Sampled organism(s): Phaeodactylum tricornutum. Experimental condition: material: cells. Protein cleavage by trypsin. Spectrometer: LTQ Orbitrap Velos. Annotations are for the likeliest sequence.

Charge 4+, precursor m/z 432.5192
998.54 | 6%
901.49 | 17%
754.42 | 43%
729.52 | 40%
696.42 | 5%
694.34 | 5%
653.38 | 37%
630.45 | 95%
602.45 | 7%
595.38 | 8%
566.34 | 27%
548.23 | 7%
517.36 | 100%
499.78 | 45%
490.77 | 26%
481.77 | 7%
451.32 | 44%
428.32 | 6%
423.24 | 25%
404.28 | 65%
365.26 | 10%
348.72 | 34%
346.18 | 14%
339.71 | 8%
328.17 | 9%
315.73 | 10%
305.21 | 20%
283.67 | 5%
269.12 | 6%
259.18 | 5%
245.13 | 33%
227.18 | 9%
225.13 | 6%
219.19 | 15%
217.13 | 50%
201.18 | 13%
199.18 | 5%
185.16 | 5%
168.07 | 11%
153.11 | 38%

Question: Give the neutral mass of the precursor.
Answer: Take the m/z, subtract 1.00728, multiply what remains by 4, and you get 1726.048 Da.

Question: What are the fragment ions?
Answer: y1 +K(+304.21) (451.32), y2 +D (566.34), y2++ (283.67), y3 +S (653.38), y4 +T (754.42), y5 +F (901.49), y6 +P (998.54), y6++ (499.78), b1 +(+304.21)-V (404.28), b2 +L (517.36), b3 +I (630.45), b4 +V (729.52), y6-H2O++ (490.77), a3 (602.45), internal-LI-CO (199.18), internal-PF-CO (217.13), internal-LI (227.18), internal-PF (245.13), internal-PFT-H2O (328.17), internal-PFT (346.18), internal-PFTSD (548.23), cleaved tag (305.21)

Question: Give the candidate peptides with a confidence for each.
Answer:
1. (+304.21)-VLIVPFTSDK(+304.21) (99%)

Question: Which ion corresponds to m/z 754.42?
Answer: The ion observed at m/z 754.42 is y4. It represents the last 4 residues (TSDK), charge 1+.

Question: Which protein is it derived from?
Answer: ATP synthase subunit gamma, mitochondrial (PHATRDRAFT_18398, B7FTE2), residues 93 to 102.

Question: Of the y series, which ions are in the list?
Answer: y1, y2, y3, y4, y5 and y6.

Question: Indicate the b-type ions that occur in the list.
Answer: b1, b2, b3 and b4.